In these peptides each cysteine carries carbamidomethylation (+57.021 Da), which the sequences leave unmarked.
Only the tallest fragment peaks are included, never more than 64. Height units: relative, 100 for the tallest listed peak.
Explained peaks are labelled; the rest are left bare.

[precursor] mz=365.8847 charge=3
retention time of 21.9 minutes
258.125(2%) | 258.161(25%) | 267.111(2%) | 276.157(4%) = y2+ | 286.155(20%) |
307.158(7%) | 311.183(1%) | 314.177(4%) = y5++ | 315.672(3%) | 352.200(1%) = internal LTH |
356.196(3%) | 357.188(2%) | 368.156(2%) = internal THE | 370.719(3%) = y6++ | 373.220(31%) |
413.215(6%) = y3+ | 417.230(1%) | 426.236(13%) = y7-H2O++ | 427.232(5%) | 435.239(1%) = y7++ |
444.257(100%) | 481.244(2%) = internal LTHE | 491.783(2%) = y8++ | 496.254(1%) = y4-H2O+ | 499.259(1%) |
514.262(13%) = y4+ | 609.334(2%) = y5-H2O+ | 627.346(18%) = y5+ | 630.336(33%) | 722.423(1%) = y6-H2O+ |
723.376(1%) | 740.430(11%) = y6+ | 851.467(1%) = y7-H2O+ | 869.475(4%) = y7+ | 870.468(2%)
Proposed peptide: LLEILTHEK 0.99
Mods: none
Elemental formula: C50H86N12O15
Error: -1.2 ppm
Intensity explained: 27%
Organism: Myxococcus xanthus
Measured neutral mass: 1094.632 Da

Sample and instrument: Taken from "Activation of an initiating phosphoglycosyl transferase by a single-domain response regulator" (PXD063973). Species of origin: Myxococcus xanthus DK 1622. The sample: strain: DK1622 background; material: cells. Proteins were proteolysed with trypsin. Instrument: Orbitrap Exploris 480 (fragmentation by HCD).